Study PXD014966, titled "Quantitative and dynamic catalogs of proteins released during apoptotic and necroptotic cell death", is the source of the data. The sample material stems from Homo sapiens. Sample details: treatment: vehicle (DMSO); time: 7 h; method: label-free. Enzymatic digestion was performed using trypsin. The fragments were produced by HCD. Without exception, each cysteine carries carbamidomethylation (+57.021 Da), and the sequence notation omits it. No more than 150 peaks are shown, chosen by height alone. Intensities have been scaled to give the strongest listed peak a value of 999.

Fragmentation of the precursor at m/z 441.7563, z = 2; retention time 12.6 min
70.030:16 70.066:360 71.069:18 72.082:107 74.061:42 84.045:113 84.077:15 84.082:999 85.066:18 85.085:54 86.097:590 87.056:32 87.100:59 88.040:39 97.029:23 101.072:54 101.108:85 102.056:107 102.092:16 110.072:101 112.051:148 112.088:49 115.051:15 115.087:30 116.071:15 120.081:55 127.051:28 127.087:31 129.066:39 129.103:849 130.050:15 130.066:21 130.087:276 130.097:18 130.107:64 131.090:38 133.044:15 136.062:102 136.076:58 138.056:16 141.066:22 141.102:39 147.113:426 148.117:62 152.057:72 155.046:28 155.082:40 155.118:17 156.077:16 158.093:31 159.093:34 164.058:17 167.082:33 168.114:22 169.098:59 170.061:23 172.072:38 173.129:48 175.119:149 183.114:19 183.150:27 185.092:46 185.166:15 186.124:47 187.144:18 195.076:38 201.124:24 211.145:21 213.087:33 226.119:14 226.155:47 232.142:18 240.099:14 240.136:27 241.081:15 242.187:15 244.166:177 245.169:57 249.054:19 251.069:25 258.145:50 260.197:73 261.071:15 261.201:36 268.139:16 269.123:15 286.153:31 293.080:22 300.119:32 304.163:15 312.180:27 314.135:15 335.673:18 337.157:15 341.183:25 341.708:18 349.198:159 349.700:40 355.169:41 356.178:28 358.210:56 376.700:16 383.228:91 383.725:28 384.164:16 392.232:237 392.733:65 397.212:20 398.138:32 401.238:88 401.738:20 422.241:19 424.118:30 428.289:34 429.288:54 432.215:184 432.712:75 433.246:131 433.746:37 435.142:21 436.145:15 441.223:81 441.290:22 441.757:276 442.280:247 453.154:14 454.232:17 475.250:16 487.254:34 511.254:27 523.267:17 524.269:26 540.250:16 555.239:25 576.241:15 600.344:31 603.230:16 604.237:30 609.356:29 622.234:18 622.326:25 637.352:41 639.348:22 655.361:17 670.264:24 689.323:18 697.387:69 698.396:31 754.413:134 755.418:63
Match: KGPLENPK (confidence 99%)
Mods: none
Elemental formula: C39H67N11O12
Calculated mass: 881.4971 Da
Precursor error: +1.1 ppm
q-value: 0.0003
Organism: Homo sapiens
What each peak is: imm(K-NH3) (84.08); y1-H2O (129.10); imm(L/I) (86.10); y1 (147.11); imm(P) (70.07); precursor++ (441.76); y1-NH3 (130.09); y2 (244.17); y6++ (349.20); y7 (754.41); precursor-NH3++ (433.25); imm(E-H2O) (84.05); imm(E) (102.06); a1 (101.11); y6 (697.39); y7 13C (755.42); y1 13C (148.12); b2-NH3 (169.10); imm(L/I) 13C (87.10); y2 13C (245.17); y3 (358.21); imm(K-NH3) 13C (85.09); b2 (186.12); y2-H2O (226.16); y6++ 13C (349.70); y1-NH3 13C (131.09); precursor-NH3++ 13C (433.75); y4 (487.25); imm(N) (87.06); y6 13C (698.40); y3-NH3 (341.18); b6-NH3 (622.33); b6 (639.35); b2-H2O (168.11); internal GPLE (397.21); imm(P) 13C (71.07); internal PLEN (454.23)